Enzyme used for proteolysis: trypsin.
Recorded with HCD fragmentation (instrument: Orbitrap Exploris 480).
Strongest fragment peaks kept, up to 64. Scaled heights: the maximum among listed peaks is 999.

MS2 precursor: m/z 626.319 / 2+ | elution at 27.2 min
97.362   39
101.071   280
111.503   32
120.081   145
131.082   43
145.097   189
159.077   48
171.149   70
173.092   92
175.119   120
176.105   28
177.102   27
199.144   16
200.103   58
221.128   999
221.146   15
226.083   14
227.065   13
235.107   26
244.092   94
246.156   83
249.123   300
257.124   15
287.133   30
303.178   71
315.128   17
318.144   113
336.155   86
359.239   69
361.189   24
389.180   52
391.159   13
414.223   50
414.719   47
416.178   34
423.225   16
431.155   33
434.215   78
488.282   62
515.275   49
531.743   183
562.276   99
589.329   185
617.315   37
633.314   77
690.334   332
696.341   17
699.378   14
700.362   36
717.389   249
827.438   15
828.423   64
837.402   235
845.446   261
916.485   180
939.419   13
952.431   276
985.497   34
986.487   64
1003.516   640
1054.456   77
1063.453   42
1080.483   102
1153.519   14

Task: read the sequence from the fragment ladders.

Precursor neutral mass is 1250.623 Da (m/z 626.319, charge state 2+).

Beginning at water plus a proton (19.018), read the y ions from the C-terminus:
y1 175.119: +156.101 = R
y2 246.156: +71.037 = A
y3 359.239: +113.083 = L/I
y4 488.282: +129.043 = E
y5 589.329: +101.047 = T
y6 717.389: +128.060 = Q
y7 845.446: +128.057 = Q
y8 916.485: +71.039 = A
y9 1003.516: +87.031 = S
From the final y ion to the whole peptide (MH+): 248.11 = a gap (could be F + T, in either order)

In the b series, reading runs from the N-terminus and begins at a proton (1.007):
b2 249.123: +248.116 = a gap (could be F + T, in either order)
b3 336.155: +87.032 = S

Putting the steps together: [248.116 Da]SAQQTELAR. This is not a full sequence. Leu and Ile weigh the same, so both are written L.

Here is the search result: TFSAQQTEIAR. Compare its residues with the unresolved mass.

248.116 Da is TF, whose residues add up to 248.116.
The peptide's calculated mass is 1250.626 Da.

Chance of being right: 99%
Fragment assignments: 221.128 [a2]; 1003.516 [y9]; 249.123 [b2]; 101.071 [imm Q]; 845.446 [y7]; 717.389 [y6]; 589.329 [y5]; 916.485 [y8]; 120.081 [imm F]; 175.119 [y1]; 318.144 [b3-H2O]; 336.155 [b3]; 246.156 [y2]; 359.239 [y3]; 828.423 [y7-NH3]; 986.487 [y9-NH3]; 488.282 [y4]; 200.103 [AQ internal]; 389.180 [b4-H2O]; 414.223 [y7-H2O 2+]; 159.077 [SA internal]; 131.082 [SA-CO internal]; 617.315 [p-H2O 2+]; 700.362 [y6-NH3]; 985.497 [y9-H2O]; 287.133 [SAQ internal]; 235.107 [FS internal]; 423.225 [y7 2+]; 257.124 [QQ internal]; 827.438 [y7-H2O]; 699.378 [y6-H2O]
Likely also present: TAQDFGAQMGAR (2+), giving 173.092 [b2]; 303.178 [y3]; 416.178 [b4]; 434.215 [y4]; 562.276 [y5]; 633.314 [y6]; 690.334 [y7]; 837.402 [y8]; 952.431 [y9]; 1080.483 [y10]